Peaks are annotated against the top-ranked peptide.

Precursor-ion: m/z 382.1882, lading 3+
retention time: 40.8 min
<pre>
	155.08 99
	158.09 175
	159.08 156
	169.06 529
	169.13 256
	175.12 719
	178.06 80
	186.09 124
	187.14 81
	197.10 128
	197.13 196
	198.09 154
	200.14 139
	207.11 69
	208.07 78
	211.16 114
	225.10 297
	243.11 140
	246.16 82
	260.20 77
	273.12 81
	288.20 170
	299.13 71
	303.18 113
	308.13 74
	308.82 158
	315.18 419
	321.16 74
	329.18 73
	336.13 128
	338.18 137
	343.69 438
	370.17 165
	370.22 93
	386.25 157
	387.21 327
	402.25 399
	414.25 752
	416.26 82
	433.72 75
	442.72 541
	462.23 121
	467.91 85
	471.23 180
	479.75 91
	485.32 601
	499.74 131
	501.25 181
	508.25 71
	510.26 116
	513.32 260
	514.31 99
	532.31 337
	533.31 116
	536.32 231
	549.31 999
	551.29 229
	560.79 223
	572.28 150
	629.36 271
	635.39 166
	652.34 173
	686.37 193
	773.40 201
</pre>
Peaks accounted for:
y4 549.31
y1 175.12
y7-NH3^2+ 442.72
b2-H2O 169.06
y5^2+ 343.69
y3 402.25
y6^2+ 387.21
y6 773.40
y5 686.37
y8-NH3^2+ 471.23
y1-NH3 158.09
y2 288.20
a2 159.08
int. GGQ 243.11
y9-NH3^2+ 499.74
y8^2+ 479.75
int. GQS 273.12
y9^2+ 508.25
Peptide: EGGQSHFNIR
Match probability: 99%
Modified residues: none | Error: +0.6 ppm | Explained intensity: 41% | Backbone bonds with an ion: 8 of 9 | From protein: BolA protein, truncation (SPO2849, Q5LPJ9) | Position in protein: 37-46 | Protein's organism: Ruegeria pomeroyi | Precursor neutral mass: 1143.543 Da | Order not fixed by the main ion series: G3-Q4

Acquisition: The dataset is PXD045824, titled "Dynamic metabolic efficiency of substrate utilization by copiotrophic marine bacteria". Species in the dataset: Alteromonas macleodii and Ruegeria pomeroyi DSS-3. Proteolysis was carried out with trypsin. Acquisition instrument: Orbitrap Fusion.